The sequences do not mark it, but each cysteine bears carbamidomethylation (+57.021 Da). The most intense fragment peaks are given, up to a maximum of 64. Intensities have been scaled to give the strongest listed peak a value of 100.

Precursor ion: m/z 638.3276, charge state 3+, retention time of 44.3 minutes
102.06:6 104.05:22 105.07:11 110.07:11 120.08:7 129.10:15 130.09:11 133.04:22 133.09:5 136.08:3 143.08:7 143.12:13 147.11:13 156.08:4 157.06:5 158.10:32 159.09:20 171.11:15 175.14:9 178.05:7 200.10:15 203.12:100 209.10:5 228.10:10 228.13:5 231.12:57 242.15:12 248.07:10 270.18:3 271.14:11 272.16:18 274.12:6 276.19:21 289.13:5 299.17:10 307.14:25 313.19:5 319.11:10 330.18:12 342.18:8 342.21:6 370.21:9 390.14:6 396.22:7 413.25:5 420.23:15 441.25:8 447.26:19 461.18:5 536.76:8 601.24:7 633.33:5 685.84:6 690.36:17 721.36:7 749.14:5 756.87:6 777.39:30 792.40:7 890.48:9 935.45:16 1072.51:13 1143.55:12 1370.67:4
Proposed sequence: MVVAAAGAVAHSELADLCK (0.99)
Modifications: only the fixed ones
Chemical formula: C81H137N23O26S2
Precursor mass error: +3.3 ppm
Bonds covered: 11 of 18
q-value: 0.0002
Precursor neutral mass: 1911.961 Da
Labelled peaks:
  147.11 y(1)
  307.14 y(2)
  420.23 y(3)
  935.45 y(8)
  1072.51 y(9)
  536.76 y(9)^2
  1143.55 y(10)
  1370.67 y(13)
  685.84 y(13)^2
  721.36 y(14)^2
  756.87 y(15)^2
  792.40 y(16)^2
  231.12 b(2)
  330.18 b(3)
  129.10 y(1)-H2O
  130.09 y(1)-NH3
  289.13 y(2)-H2O
  203.12 a(2)
  143.08 internal AA
  143.12 internal VA-CO
  171.11 internal VA
  200.10 internal AAG
  209.10 internal AH
  228.13 internal GAV
  242.15 internal VAA
  270.18 internal VVA
  271.14 internal AAAG
  274.12 internal LC
  299.17 internal AGAV
  313.19 internal VAAA
  102.06 immonium E
  104.05 immonium M
  110.07 immonium H
  133.04 immonium C(cam)

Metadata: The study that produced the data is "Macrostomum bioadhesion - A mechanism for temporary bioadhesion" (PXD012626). Sample source (organism): Macrostomum lignano. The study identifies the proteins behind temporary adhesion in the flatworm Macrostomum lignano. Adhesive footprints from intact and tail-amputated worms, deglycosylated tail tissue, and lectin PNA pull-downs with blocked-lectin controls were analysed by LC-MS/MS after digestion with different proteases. Experimental condition: strain: DV1; material: tail tissue; extract: deglycosylated. Protein digestion was performed with trypsin. Spectra were acquired by HCD fragmentation; the instrument was Q Exactive.